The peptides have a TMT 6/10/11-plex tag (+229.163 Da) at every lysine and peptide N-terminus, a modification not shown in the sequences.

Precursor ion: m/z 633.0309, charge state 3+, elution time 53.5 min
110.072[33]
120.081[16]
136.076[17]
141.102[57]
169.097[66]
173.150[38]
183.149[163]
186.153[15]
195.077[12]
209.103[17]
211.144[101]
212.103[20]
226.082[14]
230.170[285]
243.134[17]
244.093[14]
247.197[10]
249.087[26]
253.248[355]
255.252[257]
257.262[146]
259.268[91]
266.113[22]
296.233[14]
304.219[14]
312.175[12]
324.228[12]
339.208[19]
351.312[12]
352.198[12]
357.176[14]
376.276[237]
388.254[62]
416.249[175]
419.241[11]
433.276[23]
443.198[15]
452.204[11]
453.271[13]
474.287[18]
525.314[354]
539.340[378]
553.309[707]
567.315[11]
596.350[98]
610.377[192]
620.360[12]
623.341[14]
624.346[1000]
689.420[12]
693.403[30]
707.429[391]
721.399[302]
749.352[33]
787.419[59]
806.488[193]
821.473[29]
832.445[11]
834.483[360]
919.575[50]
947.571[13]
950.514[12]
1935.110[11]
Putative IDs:
#1 WHAPLIENPAYK (confident, 99%)
Modifications: only the fixed ones | Elemental formula: C85[13C]8H139N19[15N]2O21 | Calculated monoisotopic mass: 1896.0663 Da | Precursor error: +2.4 ppm | Cleavages seen: 11 of 11 | Protein's organism: Pisum sativum
Explained peaks:
b3	624.346
b2	553.309
y4	707.429
y2	539.340
b5	834.483
a2	525.314
b4	721.399
intact tag	230.170
y1	376.276
a5	806.488
y3	610.377
b1	416.249
int. PL-CO	183.149
int. PL	211.144
a3	596.350
int. AP	169.097
a1	388.254
int. AP-CO	141.102
a6	919.575
H immonium	110.072
a4	693.403
y5	821.473
int. NP	212.103
b6²⁺	474.287
int. HA	209.103
int. IE	243.134
Y immonium	136.076
int. EN-H2O	226.082
int. IEN	357.176
int. EN	244.093
b6	947.571
int. PLIE	453.271
b4-H2O²⁺	352.198
int. PLI	324.228
y6	950.514
y4-H2O	689.420
int. PLIEN	567.315
int. HAPL	419.241

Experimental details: Sample origin: Lathyrus oleraceus subsp. oleraceus. Experimental condition: material: seed protein isolate. The digest was prepared with trypsin. Source instrument: Q Exactive.